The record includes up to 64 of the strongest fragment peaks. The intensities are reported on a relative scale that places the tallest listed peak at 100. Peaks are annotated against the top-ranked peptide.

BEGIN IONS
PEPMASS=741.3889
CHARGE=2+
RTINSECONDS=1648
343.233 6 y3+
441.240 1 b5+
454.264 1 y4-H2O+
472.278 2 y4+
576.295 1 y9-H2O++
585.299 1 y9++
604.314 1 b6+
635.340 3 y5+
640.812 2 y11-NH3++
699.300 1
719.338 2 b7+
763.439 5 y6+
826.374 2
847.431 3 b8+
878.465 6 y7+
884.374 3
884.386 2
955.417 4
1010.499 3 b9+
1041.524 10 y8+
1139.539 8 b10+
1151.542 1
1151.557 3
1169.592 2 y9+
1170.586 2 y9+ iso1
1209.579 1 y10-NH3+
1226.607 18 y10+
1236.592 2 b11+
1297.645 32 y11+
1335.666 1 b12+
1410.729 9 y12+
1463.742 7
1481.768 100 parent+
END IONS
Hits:
- ALAGQYDKYEPVK - 99%
Theoretical neutral mass: 1480.7562 Da; Intensity explained: 91%; Order not shown by the fragments: none

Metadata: The material is from Chryseobacterium nematophagum. Recorded for this sample: material: culture supernatant (secreted proteins); time: overnight culture; extract: TCA precipitation. Cleavage enzyme: trypsin. MS used: timsTOF HT.